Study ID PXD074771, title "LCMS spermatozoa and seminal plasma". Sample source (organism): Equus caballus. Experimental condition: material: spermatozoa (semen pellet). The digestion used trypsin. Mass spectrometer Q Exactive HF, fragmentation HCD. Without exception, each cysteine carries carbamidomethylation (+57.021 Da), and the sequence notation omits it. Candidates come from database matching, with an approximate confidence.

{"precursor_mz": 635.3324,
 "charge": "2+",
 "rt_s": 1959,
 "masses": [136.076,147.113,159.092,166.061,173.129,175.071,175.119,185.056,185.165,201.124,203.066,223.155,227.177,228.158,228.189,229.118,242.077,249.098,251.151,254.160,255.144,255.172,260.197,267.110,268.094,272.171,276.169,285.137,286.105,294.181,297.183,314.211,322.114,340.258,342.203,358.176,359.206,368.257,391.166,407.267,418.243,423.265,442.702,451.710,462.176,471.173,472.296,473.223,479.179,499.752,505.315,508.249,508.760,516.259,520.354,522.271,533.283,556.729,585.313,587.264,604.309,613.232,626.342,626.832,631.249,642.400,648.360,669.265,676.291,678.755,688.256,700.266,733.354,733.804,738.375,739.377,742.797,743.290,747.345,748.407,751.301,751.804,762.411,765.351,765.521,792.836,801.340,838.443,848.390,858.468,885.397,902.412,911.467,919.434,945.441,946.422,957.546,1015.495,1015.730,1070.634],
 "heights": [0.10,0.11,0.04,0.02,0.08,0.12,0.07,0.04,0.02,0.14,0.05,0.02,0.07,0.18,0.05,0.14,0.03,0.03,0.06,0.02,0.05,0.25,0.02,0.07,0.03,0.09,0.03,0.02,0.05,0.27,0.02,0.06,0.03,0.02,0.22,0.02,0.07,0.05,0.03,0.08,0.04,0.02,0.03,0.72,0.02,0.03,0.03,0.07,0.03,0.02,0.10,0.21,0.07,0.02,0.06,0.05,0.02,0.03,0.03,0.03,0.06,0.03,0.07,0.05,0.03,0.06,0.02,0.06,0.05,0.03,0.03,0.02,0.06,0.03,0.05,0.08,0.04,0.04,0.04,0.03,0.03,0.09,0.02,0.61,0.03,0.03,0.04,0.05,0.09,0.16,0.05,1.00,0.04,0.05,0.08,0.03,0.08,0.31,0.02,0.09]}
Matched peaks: y1 +R = 175.119 | y2 +P = 272.171 | y3 +S = 359.206 | y4 +Y = 522.271 | y6 +EN = 765.351 | y7 +H = 902.412 | y7 2+ = 451.710 | y8 +I = 1015.495 | y8 2+ = 508.249 | b2 +(+27.99)-II = 255.172 | b3 +I = 368.257 | b4 +H = 505.315 | b6 +EN = 748.407 | b7 +Y = 911.467 | b8 2+ +S = 499.752 | y2-H2O = 254.160 | y2-NH3 = 255.144 | y6-H2O = 747.345 | y7-NH3 = 885.397 | y7-H2O 2+ = 442.702 | a2 = 227.177 | a3 = 340.258 | internal IH-CO = 223.155 | internal HE-H2O = 249.098 | internal IH = 251.151 | internal HE = 267.110 | immonium Y = 136.076
ID: (+27.99)-IIIHENYSPR
Confidence: 0.85
Alternatives: none found
Molecular formula: C57H88N16O17 | Calculated mass: 1268.6513 Da | Precursor mass error: -0.9 ppm | Matched intensity: 51% | Source protein: Acrosin (ACR, F6ZRT9) | Location: 129-138 | Precursor neutral mass: 1268.650 Da | Order not shown by the fragments: I1-I2, E5-N6